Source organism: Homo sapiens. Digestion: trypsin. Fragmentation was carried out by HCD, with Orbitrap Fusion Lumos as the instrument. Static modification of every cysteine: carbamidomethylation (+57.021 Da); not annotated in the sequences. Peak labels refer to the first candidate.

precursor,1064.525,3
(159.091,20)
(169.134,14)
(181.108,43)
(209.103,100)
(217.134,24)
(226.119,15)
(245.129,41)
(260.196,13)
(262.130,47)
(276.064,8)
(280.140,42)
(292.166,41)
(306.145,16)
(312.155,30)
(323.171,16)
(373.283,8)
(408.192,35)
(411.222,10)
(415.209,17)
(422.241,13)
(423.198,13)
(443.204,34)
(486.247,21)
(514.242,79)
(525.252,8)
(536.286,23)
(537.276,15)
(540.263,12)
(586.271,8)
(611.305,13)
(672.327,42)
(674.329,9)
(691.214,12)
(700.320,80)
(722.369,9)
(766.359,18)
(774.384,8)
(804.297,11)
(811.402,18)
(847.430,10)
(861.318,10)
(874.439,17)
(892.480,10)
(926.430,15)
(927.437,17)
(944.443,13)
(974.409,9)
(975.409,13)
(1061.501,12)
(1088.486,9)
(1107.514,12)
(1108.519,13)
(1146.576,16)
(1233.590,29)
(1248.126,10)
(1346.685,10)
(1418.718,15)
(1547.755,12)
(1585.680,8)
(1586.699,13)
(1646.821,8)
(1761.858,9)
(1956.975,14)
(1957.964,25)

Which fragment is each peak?
mz,ion
209.103,b2
700.320,b6
514.242,b5
262.130,b3-H2O
181.108,a2
280.140,b3
672.327,a6
245.129,int(PF)
292.166,int(YK)
408.192,int(PFY)
443.204,b4
312.155,int(PVD)
1233.590,y10
1957.964,y17 isotope
217.134,int(PF-CO)
536.286,int(PFYK)
486.247,a5
159.091,imm W
811.402,y6
415.209,a4
927.437,y7 isotope
306.145,int(AAY)
926.430,y7
1956.975,y17
260.196,y2
944.443,b8
1108.519,b9 isotope
423.198,int(GLHD)
611.305,int(PVDVEA)
1107.514,b9
1346.685,y11
411.222,int(PVDV)
276.064,int(CD)
373.283,y3

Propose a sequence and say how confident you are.
HAAYAWPFYKPVDVEALGLHDYCDIIK (very high, 99%)

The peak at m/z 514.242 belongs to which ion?
Assignment for m/z 514.242: b5, i.e. the first 5 residues (HAAYA), charge 1+.

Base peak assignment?
It is b2 at m/z 209.103: the first 2 residues (HA), charge 1+.

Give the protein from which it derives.
Bromodomain-containing protein 4 (BRD4, O60885), residues 369 to 395.